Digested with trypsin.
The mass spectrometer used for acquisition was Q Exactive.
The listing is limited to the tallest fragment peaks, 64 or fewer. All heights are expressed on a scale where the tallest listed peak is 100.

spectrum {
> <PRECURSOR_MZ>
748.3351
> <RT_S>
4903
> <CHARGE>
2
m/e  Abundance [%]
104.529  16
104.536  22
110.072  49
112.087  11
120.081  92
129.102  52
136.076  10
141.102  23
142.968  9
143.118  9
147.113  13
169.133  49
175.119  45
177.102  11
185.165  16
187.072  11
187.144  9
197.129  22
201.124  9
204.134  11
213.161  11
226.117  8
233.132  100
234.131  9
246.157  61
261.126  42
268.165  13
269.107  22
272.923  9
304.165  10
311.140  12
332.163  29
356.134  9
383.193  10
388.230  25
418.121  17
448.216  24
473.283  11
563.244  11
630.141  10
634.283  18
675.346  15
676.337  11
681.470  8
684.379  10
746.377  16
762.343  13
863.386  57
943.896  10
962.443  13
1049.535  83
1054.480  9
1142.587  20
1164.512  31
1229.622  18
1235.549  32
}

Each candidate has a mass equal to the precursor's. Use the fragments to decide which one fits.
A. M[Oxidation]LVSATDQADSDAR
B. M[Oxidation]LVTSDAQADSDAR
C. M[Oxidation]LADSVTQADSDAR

(C)
Matched b and y ions stand at 8 for A, 8 for B and 12 for C.

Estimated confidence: 0.99
Peak assignments:
immonium R-NH3: 112.087
y1: 175.119
b2-CH4SO: 197.129
a2: 233.132
y2: 246.157
b2: 261.126
b3-CH4SO: 268.165
a3: 304.165
b3: 332.163
b4-CH4SO: 383.193
y4: 448.216
y5: 563.244
y6: 634.283
y7: 762.343
y8: 863.386
y9: 962.443
y11: 1164.512
y12: 1235.549